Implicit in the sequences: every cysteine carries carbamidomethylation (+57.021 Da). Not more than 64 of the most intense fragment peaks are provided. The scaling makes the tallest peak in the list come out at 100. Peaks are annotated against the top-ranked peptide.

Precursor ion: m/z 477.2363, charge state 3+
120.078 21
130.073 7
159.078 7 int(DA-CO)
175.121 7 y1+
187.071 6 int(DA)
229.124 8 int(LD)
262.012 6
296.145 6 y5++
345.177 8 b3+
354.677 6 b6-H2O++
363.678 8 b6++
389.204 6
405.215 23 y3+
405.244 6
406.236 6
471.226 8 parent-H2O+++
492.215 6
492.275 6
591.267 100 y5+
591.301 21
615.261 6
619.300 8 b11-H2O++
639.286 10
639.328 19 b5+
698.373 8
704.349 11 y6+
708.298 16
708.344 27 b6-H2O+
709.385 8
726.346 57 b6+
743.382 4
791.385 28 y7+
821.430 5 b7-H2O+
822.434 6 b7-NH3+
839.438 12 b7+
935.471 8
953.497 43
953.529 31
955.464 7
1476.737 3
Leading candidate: KESFFSLDATER
ID confidence: confident, 99%
Modified residues: none
Elemental formula: C63H96N16O22
Precursor error: -1.0 ppm
Matched intensity: 61%
Cleavages seen: 6 of 11
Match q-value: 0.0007
Order not shown by the fragments: K1-S3, D8-A9, T10-E11

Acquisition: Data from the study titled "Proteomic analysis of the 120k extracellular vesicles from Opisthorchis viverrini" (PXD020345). Sample: Opisthorchis viverrini. The study characterises the proteome of purified 120k extracellular vesicles secreted by adult Opisthorchis viverrini liver flukes. The vesicles were split by sequential extraction into surface peptides released by trypsin shaving, intravesicular cargo proteins and membrane proteins. Cargo and membrane proteins were each run on a gel and cut into five slices. Recorded for this sample: material: 120k extracellular vesicles from adult worm excretory/secretory products; medium: RPMI 1640 with 1% glucose; extract: intravesicular cargo proteins (sonication release); fraction: gel slice 2. The proteins were cleaved with trypsin. The instrument used was TripleTOF 6600.